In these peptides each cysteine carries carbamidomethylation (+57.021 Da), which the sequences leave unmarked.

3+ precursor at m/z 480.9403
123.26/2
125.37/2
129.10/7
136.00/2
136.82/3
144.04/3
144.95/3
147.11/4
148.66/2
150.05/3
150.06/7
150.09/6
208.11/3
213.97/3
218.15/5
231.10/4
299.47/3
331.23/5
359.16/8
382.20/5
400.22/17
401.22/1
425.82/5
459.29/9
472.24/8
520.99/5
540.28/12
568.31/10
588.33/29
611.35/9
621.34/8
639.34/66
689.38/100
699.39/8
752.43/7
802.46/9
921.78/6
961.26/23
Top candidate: GDKVPAAITEQLAK
Match confidence: 0.99
Mods: none; Theoretical neutral mass: 1439.7984 Da; Precursor error: +0.5 ppm; Intensity explained: 75%; Taxon: Schaalia odontolytica; Precursor neutral mass: 1439.799 Da; Specificity: one end was not made by the enzyme; Order taken from the database: G1-V4, P5-A6
Matched peaks:
123.26/2 (unassigned)
125.37/2 (unassigned)
129.10/7 (y1-H2O)
136.00/2 (unassigned)
136.82/3 (unassigned)
144.04/3 (unassigned)
144.95/3 (unassigned)
147.11/4 (y1)
148.66/2 (unassigned)
150.05/3 (unassigned)
150.06/7 (unassigned)
150.09/6 (unassigned)
208.11/3 (unassigned)
213.97/3 (unassigned)
218.15/5 (y2)
231.10/4 (internal-TE)
299.47/3 (unassigned)
331.23/5 (y3)
359.16/8 (internal-TEQ)
382.20/5 (b4-H2O)
400.22/17 (b4)
401.22/1 (unassigned)
425.82/5 (unassigned)
459.29/9 (y4)
472.24/8 (internal-ITEQ)
520.99/5 (unassigned)
540.28/12 (unassigned)
568.31/10 (b6)
588.33/29 (y5)
611.35/9 (a7)
621.34/8 (b7-H2O)
639.34/66 (b7)
689.38/100 (y6)
699.39/8 (unassigned)
752.43/7 (b8)
802.46/9 (y7)
921.78/6 (unassigned)
961.26/23 (unassigned)

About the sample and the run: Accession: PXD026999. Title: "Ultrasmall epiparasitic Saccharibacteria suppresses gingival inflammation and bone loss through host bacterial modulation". Species sampled: Schaalia odontolytica. Sample details: material: cell wall; medium: brain heart infusion (BHI) broth; time: 24 h growth; extract: mutanolysin-released cell wall proteins. The digestion used trypsin. Data acquired on Orbitrap Fusion.